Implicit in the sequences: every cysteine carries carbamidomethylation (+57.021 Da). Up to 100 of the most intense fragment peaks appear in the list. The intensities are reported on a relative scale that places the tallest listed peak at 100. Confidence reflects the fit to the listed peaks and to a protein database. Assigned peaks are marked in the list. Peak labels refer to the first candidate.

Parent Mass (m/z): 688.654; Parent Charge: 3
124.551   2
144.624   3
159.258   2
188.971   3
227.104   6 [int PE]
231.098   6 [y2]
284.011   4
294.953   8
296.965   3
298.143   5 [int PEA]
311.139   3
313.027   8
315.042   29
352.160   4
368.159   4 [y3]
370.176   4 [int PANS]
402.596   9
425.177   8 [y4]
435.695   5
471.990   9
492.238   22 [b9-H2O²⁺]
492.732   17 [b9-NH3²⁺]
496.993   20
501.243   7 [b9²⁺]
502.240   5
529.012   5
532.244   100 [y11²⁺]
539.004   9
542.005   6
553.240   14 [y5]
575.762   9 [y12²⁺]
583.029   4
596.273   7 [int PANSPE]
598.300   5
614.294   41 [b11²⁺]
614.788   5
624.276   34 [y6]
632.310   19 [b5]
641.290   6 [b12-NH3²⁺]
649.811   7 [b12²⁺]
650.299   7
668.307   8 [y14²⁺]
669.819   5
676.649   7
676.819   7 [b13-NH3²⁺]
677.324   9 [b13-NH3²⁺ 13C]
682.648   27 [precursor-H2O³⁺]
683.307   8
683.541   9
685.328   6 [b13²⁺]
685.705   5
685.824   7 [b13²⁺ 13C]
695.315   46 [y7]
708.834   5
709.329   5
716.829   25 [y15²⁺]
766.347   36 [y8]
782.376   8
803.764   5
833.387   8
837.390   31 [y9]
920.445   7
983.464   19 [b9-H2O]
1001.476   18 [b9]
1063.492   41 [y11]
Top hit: EM(+15.99)NKLPANSPEAAAAQGHPD
Conf.: near certain
Elemental formula: C85H134N26O32S
Backbone bonds with an ion: 12 of 19
Species: Homo sapiens
Stretches of unproven order: E1-L5, A7-N8, P10-E11, P19-D20

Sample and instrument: Sample from Homo sapiens. The peptide ions were fragmented by HCD.